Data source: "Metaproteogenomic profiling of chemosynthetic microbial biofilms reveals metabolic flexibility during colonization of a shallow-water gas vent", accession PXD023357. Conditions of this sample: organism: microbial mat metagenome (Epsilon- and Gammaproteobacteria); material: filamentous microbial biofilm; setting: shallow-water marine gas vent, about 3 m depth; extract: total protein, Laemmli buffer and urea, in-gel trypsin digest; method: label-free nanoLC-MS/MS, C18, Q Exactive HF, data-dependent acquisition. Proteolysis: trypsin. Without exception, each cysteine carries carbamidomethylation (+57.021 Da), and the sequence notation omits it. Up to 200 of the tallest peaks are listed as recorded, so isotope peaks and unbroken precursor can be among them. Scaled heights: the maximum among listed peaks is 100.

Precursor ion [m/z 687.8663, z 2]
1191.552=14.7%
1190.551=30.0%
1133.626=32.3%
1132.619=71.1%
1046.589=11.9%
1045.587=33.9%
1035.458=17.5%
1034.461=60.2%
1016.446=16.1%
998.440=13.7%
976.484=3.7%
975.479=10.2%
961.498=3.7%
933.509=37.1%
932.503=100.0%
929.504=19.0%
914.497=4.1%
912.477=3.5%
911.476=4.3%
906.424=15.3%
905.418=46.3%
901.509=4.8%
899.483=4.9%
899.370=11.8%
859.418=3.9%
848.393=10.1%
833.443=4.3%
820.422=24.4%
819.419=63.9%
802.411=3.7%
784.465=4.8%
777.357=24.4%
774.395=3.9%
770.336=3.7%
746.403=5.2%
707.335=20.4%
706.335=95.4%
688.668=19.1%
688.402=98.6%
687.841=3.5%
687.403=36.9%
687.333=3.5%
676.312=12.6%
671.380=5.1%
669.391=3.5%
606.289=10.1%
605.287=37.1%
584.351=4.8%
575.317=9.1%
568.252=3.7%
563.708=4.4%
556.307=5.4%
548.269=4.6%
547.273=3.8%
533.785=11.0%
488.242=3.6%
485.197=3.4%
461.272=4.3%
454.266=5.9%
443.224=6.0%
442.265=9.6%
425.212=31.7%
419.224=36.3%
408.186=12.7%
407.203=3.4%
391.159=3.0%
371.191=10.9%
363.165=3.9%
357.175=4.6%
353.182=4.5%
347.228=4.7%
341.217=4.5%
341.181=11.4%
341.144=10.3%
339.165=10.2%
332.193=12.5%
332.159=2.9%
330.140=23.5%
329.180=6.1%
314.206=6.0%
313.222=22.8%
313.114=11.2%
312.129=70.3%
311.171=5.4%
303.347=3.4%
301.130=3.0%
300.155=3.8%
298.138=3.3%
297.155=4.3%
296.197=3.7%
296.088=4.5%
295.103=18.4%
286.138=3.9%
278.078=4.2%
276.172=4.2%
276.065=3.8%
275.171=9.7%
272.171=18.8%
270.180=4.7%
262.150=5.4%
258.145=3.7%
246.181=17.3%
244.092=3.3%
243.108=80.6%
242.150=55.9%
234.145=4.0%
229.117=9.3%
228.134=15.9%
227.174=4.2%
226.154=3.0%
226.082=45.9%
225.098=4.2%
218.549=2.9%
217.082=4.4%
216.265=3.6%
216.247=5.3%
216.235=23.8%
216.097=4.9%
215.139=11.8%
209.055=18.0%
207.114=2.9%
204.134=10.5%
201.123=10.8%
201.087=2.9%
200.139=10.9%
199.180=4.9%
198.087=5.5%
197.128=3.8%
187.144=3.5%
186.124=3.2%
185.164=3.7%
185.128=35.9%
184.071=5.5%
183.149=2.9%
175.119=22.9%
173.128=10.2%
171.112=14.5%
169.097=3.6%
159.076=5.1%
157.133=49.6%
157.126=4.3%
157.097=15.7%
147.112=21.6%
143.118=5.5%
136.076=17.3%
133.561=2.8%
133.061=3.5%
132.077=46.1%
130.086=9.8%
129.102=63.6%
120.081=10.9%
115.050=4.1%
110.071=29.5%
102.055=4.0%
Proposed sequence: unassigned